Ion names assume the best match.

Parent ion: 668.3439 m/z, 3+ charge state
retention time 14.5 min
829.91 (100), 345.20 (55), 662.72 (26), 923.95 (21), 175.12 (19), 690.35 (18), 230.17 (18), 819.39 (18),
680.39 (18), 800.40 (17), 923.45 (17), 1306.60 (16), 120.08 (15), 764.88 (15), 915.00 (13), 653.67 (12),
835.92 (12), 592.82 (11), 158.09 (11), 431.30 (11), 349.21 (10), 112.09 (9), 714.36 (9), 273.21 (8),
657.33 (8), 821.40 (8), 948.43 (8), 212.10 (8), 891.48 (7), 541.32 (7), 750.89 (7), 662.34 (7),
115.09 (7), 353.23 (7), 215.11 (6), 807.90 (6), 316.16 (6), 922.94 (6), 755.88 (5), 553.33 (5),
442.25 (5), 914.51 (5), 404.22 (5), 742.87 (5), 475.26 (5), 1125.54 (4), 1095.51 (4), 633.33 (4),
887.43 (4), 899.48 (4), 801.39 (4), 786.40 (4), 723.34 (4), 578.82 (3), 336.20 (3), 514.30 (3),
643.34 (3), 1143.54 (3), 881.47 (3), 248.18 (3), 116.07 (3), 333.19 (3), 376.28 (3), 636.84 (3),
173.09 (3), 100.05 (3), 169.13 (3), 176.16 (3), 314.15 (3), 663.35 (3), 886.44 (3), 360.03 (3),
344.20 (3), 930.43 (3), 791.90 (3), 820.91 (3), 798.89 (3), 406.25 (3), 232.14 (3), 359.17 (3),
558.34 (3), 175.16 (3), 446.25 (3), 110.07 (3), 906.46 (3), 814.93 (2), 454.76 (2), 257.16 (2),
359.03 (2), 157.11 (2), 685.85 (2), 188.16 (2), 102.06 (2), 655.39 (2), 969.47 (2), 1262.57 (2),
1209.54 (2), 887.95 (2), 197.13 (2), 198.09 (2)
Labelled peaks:
y16++	829.91
b1+	345.20
y1+	175.12
y8+	690.35
whole tag	230.17
y9+	819.39
b4-NH3+	680.39
b13++	800.40
y13+	1306.60
imm(F)	120.08
b12++	764.88
b14++	835.92
b8++	592.82
y1-NH3+	158.09
b4++	349.21
imm(R-NH3)	112.09
b11++	714.36
b9++	657.33
y16-NH3++	821.40
y10+	948.43
internal-PN	212.10
b6-NH3+	891.48
b3+	541.32
p-H2O+++	662.34
internal-PVR	353.23
y2-NH3+	215.11
y3-NH3+	316.16
b12-H2O++	755.88
b2+	442.25
y4+	404.22
y5+	475.26
y11+	1095.51
y7+	633.33
y9-H2O+	801.39
y14-NH3++	723.34
y3+	333.19
internal-TA	173.09
internal-PV-CO	169.13
b15++	886.44
y10-H2O+	930.43
y16-H2O++	820.91
y2+	232.14
internal-PNF	359.17
b6-NH3++	446.25
b6++	454.76
y1-H2O+	157.11
b10++	685.85
imm(E)	102.06
y12+	1209.54
internal-PV	197.13
Proposed peptides:
* (tmt)-DPVRPNFEEGGTAATGR [0.99]
Modifications: a TMT 6/10/11-plex tag on the N-terminus | Calculated mass: 2002.0071 Da | Cleavages seen: 16 of 16 | Neutral mass: 2002.010 Da | Stretches of unproven order: none

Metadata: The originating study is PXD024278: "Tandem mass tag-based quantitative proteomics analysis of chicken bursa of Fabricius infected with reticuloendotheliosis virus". Sample organism: Gallus gallus. Digest: trypsin. For these measurements the instrument was Q Exactive Plus and fragmentation was done by HCD.